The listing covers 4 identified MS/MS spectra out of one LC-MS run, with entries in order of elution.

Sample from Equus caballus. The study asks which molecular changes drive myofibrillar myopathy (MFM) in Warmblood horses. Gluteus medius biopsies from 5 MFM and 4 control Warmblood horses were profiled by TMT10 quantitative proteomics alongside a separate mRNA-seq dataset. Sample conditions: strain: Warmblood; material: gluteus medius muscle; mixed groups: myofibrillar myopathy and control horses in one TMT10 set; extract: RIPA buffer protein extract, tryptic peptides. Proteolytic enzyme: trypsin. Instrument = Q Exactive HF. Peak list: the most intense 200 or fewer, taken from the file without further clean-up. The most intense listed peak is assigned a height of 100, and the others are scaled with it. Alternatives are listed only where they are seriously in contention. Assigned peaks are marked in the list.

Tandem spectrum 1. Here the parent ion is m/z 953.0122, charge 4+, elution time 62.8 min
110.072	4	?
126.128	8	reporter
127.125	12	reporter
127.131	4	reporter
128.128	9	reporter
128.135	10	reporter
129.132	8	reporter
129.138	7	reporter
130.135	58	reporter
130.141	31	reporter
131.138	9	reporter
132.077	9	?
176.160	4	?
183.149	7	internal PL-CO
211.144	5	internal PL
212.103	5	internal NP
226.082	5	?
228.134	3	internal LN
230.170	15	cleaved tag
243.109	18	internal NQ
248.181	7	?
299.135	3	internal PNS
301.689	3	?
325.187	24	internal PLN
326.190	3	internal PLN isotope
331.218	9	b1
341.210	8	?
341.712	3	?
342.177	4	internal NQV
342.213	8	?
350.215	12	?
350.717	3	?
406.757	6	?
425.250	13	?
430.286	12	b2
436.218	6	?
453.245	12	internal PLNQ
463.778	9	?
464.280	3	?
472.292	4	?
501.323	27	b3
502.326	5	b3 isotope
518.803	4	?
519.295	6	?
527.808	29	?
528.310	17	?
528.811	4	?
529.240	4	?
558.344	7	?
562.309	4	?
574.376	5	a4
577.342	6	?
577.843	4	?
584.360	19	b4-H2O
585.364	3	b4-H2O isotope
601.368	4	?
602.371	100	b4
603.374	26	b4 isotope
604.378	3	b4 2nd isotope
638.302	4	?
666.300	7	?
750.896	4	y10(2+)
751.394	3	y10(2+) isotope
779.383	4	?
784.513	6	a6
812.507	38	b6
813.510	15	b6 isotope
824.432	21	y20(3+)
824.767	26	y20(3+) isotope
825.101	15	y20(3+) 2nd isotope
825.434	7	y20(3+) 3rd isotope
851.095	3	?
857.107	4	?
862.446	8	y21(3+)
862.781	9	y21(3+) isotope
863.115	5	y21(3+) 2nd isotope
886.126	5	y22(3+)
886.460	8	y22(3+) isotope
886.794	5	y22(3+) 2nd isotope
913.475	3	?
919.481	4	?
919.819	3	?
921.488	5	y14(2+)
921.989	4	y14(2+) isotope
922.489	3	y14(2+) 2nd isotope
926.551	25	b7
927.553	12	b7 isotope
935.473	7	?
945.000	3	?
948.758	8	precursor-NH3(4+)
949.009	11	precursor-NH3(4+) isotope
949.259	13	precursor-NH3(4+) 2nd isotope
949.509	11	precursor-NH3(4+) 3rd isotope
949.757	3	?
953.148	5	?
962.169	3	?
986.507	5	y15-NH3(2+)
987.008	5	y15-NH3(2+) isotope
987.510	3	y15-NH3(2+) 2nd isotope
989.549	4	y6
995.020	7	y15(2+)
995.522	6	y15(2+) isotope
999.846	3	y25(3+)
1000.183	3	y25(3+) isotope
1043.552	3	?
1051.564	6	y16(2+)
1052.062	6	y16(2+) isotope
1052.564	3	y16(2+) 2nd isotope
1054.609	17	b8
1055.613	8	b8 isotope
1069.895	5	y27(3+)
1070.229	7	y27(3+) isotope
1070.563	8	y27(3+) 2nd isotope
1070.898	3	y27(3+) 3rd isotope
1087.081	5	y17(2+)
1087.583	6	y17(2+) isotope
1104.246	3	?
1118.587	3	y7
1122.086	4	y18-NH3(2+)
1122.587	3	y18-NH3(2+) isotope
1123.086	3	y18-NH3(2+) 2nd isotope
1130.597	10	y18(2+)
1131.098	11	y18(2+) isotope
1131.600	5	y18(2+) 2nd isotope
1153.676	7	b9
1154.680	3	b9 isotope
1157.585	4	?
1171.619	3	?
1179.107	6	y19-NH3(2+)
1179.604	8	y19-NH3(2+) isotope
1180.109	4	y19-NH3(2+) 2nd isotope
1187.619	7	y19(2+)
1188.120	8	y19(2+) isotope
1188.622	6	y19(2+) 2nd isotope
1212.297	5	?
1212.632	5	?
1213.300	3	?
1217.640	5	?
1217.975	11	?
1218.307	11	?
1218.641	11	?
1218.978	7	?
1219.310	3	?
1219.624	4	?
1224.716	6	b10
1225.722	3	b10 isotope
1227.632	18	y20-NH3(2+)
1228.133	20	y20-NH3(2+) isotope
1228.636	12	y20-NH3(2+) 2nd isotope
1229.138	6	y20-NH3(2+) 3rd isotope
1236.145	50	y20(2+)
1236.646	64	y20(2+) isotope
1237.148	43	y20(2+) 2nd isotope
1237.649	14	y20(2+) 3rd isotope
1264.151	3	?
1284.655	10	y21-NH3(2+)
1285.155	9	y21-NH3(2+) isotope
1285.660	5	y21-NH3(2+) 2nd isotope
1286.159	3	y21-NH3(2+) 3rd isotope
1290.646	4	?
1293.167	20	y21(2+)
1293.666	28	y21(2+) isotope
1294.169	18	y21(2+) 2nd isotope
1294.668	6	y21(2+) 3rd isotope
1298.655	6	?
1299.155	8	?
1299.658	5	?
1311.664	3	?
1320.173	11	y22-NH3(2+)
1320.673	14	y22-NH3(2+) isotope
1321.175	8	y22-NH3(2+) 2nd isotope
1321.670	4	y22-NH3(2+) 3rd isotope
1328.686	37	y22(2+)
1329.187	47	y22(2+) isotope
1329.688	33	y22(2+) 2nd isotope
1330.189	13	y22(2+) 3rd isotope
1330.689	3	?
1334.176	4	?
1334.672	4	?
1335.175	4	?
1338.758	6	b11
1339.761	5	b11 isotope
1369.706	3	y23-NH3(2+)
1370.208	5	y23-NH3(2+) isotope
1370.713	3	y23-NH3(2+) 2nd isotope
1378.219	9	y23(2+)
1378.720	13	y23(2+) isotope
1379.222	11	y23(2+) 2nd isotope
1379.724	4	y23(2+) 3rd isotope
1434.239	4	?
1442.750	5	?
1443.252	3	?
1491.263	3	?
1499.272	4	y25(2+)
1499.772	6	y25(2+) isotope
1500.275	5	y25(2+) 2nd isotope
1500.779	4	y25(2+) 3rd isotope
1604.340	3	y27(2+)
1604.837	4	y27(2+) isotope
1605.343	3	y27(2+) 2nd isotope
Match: (tmt)-TVATPLNQVANPNSAIFGGARPREEVQK(tmt)EQE (99%)
PTMs: a TMT 6/10/11-plex tag on the N-terminus and a TMT 6/10/11-plex tag on K28 | Molecular formula: C159[13C]8H272N46[15N]2O53 | Cleavages seen: 19 of 30 | Precursor neutral mass: 3808.020 Da

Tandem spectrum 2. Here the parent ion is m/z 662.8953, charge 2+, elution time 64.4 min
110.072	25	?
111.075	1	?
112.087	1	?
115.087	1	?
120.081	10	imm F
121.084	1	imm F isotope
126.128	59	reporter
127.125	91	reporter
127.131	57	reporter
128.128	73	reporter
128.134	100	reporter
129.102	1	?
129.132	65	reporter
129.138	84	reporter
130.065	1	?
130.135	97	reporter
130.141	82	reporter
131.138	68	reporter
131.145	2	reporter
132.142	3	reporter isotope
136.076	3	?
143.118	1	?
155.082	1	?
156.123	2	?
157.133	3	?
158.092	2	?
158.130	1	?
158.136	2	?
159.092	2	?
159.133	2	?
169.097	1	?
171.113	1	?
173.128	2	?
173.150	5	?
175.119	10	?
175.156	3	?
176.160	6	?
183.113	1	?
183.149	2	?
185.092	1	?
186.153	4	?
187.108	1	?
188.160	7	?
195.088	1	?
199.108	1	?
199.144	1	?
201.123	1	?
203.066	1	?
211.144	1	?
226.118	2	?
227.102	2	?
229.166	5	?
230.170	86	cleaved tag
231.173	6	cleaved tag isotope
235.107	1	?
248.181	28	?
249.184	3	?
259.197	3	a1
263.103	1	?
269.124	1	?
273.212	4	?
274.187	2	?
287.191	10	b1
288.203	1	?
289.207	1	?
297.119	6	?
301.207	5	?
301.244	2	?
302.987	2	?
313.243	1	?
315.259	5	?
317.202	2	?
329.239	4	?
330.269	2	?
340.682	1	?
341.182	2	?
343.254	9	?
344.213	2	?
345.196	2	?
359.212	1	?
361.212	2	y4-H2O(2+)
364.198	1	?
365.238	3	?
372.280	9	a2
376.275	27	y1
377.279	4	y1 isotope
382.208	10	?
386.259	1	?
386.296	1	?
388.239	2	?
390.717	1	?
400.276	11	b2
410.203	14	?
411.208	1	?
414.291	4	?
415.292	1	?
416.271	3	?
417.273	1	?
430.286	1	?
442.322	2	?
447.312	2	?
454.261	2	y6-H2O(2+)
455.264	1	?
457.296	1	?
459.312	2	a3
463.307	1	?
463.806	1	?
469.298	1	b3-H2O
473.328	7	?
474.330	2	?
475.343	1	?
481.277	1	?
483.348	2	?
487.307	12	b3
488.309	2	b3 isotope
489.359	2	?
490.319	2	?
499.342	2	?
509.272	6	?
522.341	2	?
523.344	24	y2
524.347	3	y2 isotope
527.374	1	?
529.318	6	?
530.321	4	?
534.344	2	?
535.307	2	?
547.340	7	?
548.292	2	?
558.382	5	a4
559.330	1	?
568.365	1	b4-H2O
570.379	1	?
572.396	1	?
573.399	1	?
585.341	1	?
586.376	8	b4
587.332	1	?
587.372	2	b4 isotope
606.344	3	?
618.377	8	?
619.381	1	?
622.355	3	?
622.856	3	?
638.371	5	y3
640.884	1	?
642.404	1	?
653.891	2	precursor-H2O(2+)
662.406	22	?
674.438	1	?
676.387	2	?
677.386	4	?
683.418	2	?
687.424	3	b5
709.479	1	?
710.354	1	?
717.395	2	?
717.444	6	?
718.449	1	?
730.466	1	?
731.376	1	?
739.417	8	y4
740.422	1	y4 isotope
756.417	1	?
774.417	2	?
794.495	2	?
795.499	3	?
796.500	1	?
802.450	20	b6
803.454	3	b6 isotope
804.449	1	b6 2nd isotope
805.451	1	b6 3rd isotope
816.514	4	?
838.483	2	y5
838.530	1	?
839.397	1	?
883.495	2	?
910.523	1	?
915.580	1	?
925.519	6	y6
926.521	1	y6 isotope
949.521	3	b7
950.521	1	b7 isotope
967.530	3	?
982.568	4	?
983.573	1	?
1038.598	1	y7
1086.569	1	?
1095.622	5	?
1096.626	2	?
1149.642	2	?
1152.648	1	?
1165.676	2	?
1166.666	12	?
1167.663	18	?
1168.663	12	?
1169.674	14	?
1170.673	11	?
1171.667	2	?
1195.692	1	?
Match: (tmt)-GLSVTDFK(tmt) (99%)
PTMs: a TMT 6/10/11-plex tag on the N-terminus and a TMT 6/10/11-plex tag on K8 | Molecular formula: C55[13C]8H103N11[15N]2O17 | Cleavages seen: 7 of 7 | Precursor neutral mass: 1323.776 Da

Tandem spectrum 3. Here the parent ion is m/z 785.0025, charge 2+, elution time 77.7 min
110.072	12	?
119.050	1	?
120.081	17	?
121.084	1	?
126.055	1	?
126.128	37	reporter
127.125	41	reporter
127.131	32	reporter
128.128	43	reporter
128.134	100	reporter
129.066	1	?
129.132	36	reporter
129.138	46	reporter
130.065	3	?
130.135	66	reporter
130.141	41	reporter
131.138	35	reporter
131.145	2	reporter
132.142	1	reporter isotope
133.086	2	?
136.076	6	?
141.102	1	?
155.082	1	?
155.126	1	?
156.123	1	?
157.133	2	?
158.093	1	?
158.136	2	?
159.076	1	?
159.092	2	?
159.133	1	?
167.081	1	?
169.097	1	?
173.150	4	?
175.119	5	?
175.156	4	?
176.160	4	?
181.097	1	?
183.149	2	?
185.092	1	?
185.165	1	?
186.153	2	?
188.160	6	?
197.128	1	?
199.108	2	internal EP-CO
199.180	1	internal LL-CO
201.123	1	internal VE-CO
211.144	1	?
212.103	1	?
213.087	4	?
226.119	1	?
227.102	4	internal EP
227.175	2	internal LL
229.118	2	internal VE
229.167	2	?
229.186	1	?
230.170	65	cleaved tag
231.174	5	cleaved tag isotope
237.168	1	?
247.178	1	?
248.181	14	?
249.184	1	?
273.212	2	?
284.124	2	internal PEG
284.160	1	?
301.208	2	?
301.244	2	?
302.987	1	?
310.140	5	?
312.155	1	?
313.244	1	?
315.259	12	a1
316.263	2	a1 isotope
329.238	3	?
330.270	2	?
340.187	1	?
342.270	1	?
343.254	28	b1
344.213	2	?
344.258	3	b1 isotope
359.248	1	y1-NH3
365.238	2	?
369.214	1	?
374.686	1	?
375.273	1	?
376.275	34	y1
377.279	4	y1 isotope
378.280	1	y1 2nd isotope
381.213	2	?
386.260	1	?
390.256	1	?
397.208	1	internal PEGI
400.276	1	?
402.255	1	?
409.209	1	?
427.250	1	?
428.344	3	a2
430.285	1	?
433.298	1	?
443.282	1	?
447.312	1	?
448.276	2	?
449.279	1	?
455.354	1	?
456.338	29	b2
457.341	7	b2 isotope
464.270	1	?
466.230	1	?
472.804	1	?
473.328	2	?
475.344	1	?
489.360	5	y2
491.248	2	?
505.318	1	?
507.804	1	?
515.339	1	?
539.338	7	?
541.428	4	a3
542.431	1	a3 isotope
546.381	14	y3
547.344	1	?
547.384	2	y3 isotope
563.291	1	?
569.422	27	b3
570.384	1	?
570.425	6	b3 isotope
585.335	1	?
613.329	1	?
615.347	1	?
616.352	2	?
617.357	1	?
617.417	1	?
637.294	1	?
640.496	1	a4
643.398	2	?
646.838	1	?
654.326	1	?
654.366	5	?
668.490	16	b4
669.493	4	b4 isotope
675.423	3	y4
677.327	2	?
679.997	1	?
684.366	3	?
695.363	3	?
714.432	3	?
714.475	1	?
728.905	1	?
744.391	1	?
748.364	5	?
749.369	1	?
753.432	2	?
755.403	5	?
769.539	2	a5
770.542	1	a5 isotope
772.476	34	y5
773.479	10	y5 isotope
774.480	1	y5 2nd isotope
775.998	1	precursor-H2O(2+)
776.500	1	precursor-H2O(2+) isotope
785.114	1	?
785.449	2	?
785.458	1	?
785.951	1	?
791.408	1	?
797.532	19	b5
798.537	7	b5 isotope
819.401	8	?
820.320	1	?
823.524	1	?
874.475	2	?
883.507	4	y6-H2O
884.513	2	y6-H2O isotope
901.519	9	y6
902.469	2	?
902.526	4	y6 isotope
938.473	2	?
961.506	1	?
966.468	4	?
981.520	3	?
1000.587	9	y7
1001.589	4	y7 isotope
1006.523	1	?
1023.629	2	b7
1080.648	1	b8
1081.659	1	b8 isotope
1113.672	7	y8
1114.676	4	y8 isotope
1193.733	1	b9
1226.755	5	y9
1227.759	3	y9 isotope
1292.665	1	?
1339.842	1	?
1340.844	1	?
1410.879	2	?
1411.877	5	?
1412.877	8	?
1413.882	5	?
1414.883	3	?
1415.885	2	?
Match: (tmt)-LLLVEPEGIK(tmt) (99%)
PTMs: a TMT 6/10/11-plex tag on the N-terminus and a TMT 6/10/11-plex tag on K10 | Molecular formula: C68[13C]8H131N13[15N]2O19 | Cleavages seen: 9 of 9 | Precursor neutral mass: 1567.990 Da
Probable second peptide in the scan: (tmt)-NM(ox)WAAFPPDVGGNVDYK(tmt) (3+, m/z 785.73): 491.248 = b2 | 539.338 = y2 | 654.366 = y3 | 677.327 = b3 | 748.364 = b4 | 753.432 = y4 | 819.401 = b5 | 966.468 = b6 | 981.520 = y7 | 1292.665 = y10

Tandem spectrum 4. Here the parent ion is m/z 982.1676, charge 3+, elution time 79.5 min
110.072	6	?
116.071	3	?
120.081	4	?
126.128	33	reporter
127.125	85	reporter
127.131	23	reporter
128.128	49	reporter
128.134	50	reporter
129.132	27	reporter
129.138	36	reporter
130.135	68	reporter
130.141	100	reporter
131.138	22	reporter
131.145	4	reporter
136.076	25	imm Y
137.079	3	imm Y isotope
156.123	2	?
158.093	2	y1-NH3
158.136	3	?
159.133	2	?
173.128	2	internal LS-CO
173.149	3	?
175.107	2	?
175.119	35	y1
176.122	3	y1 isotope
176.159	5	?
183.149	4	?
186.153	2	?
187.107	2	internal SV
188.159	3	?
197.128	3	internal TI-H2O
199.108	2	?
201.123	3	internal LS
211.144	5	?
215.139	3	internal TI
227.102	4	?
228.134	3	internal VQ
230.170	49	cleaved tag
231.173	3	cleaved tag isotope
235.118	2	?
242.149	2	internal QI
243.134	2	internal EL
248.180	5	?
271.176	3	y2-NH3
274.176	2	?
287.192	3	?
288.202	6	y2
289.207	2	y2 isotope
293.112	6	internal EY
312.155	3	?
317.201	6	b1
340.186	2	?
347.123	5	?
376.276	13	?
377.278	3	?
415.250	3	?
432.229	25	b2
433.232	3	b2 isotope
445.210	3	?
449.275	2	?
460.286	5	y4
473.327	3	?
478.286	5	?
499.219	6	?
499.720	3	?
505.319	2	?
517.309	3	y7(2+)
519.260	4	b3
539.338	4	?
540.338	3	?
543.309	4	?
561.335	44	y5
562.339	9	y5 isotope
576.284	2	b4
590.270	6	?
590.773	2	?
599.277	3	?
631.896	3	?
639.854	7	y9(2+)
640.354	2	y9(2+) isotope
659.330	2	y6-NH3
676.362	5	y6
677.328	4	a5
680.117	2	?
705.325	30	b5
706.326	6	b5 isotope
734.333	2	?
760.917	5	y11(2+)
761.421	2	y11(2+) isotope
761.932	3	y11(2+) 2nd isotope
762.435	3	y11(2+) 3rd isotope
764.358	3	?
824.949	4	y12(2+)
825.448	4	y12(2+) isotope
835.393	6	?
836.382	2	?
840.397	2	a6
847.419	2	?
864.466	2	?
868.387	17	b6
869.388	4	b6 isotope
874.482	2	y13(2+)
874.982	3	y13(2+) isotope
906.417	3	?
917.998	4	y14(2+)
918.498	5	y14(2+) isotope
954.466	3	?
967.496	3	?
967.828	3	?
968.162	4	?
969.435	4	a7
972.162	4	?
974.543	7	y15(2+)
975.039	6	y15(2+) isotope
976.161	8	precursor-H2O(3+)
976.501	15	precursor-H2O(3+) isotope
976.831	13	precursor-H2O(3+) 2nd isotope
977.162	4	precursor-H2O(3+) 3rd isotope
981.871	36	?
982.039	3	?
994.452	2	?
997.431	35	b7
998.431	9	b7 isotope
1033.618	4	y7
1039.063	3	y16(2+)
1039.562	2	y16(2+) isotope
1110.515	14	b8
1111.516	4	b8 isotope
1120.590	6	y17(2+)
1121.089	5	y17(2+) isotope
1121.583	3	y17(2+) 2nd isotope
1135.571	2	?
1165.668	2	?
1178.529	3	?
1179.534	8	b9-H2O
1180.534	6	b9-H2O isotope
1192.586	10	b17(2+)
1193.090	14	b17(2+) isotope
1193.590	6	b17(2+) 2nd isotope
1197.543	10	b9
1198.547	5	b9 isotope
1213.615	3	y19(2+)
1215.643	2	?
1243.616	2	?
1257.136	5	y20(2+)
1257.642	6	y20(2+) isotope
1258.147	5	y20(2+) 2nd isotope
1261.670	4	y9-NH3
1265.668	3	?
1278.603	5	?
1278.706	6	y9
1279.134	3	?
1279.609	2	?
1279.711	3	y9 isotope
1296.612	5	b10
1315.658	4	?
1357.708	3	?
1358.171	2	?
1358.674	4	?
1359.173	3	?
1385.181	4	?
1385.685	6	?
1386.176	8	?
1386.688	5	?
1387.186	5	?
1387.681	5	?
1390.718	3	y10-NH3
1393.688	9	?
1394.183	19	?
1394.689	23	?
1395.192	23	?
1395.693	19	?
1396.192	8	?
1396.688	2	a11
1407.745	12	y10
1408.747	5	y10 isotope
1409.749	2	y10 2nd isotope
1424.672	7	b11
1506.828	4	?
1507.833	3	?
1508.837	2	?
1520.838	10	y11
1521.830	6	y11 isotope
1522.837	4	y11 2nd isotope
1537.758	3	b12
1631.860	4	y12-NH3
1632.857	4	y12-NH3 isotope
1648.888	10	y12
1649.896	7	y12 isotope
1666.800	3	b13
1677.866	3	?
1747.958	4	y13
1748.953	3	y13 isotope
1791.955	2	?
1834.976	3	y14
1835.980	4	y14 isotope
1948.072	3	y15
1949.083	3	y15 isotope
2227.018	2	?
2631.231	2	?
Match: (tmt)-SDSGEYELSVQIENMK(tmt)DTATIR (99%)
PTMs: a TMT 6/10/11-plex tag on the N-terminus and a TMT 6/10/11-plex tag on K16 | Molecular formula: C119[13C]8H208N30[15N]2O45S | Cleavages seen: 19 of 21 | Precursor neutral mass: 2943.481 Da